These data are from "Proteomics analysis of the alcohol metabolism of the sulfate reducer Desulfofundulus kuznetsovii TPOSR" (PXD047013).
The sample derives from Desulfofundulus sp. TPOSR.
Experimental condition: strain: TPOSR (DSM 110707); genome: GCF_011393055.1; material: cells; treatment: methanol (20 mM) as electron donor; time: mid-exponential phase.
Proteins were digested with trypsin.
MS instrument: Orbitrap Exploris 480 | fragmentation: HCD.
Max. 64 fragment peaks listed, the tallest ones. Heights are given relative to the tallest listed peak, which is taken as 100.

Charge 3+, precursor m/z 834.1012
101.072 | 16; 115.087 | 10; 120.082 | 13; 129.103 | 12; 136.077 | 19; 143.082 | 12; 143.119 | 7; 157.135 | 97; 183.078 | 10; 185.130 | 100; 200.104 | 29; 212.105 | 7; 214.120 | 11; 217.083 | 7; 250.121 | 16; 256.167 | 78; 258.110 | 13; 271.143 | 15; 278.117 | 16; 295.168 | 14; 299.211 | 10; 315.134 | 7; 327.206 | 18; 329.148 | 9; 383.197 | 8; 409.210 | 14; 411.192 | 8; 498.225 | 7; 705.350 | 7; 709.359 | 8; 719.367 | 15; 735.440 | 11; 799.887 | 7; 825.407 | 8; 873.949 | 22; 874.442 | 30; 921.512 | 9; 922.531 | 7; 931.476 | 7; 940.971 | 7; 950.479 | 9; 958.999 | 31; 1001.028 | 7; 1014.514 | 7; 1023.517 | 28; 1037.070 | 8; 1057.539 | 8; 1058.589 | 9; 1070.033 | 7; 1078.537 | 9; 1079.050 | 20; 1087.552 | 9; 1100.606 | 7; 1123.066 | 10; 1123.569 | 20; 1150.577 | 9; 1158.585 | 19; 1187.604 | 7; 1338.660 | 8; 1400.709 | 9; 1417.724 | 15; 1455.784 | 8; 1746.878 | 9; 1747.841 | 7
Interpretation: ALAAQEGISELTEEHWKVVNYL
Confidence in the match: 99%
Close rivals: none
Mods: none | Theoretical neutral mass: 2499.2646 Da | Mass error: +6.9 ppm | Bond coverage: 13 of 21 | Precursor neutral mass: 2499.282 Da | Cleavage: one end was not made by the enzyme
Explained peaks:
| m/z | ion |
|---|---|
| 295.168 | y2 |
| 409.210 | y3 |
| 735.440 | y6 |
| 921.512 | y7 |
| 1058.589 | y8 |
| 1187.604 | y9 |
| 1417.724 | y11 |
| 709.359 | y11²⁺ |
| 1746.878 | y14 |
| 873.949 | y14²⁺ |
| 958.999 | y16²⁺ |
| 1023.517 | y17²⁺ |
| 1087.552 | y18²⁺ |
| 1123.066 | y19²⁺ |
| 1158.585 | y20²⁺ |
| 185.130 | b2 |
| 256.167 | b3 |
| 327.206 | b4 |
| 1400.709 | y11-NH3 |
| 950.479 | y16-NH3²⁺ |
| 1014.514 | y17-H2O²⁺ |
| 1078.537 | y18-H2O²⁺ |
| 1079.050 | y18-NH3²⁺ |
| 1747.841 | b16-H2O |
| 157.135 | a2 |
| 299.211 | a4 |
| 115.087 | int AA-CO |
| 143.082 | int AA |
| 200.104 | int AQ |
| 214.120 | int VN |
| 217.083 | int SE |
| 250.121 | int NY-CO |
| 258.110 | int QE |
| 271.143 | int AAQ |
| 278.117 | int NY |
| 315.134 | int QEG |
| 329.148 | int AQE |
| 101.072 | imm(Q) |
| 136.077 | imm(Y) |
| 1123.569 | y19²⁺+i |